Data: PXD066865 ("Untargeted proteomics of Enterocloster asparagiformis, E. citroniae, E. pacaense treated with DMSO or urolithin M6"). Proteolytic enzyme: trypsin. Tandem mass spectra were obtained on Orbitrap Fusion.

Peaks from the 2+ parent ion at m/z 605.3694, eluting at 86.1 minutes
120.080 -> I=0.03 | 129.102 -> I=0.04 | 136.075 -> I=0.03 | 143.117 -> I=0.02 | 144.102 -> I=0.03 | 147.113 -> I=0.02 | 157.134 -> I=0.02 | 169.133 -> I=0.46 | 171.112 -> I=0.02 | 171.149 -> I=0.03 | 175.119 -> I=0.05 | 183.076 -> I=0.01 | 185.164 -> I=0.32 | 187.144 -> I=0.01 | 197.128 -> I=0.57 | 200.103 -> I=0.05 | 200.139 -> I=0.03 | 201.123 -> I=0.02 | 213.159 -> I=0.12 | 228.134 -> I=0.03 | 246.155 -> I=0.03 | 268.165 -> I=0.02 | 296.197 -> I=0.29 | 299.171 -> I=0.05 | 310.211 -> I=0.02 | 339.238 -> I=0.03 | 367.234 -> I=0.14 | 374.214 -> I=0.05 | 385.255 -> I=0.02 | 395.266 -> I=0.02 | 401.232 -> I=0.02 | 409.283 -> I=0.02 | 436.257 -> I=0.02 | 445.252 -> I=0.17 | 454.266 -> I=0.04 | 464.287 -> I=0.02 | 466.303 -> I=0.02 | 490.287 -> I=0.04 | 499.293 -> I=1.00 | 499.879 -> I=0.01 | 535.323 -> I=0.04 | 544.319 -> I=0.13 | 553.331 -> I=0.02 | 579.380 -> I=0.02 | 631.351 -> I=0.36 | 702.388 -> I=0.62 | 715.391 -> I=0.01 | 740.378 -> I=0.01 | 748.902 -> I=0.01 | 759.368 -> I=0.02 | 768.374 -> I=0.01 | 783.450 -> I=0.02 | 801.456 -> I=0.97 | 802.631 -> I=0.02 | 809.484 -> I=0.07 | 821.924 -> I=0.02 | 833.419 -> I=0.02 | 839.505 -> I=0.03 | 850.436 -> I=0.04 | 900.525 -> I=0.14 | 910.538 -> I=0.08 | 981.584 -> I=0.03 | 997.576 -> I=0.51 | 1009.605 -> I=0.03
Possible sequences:
1) VIPVVASVAQAR	0.99
Modified residues: none
Molecular formula: C54H96N16O15
Precursor mass error: +0.1 ppm
Intensity explained: 87%
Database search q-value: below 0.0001
Observed mass: 1208.724 Da
Stretches of unproven order: V1-I2
Fragment ions: 175.119 (y1); 246.155 (y2); 374.214 (y3); 445.252 (y4); 544.319 (y5); 631.351 (y6); 702.388 (y7); 801.456 (y8); 401.232 (y8++); 900.525 (y9); 997.576 (y10); 499.293 (y10++); 213.159 (b2); 310.211 (b3); 409.283 (b4); 579.380 (b6); 783.450 (y8-H2O); 490.287 (y10-H2O++); 185.164 (a2); 143.117 (internal VA-CO); 169.133 (internal PV-CO); 171.112 (internal VA); 197.128 (internal PV); 200.103 (internal AQ); 296.197 (internal PVV); 299.171 (internal VAQ); 367.234 (internal PVVA); 454.266 (internal PVVAS); 553.331 (internal PVVASV)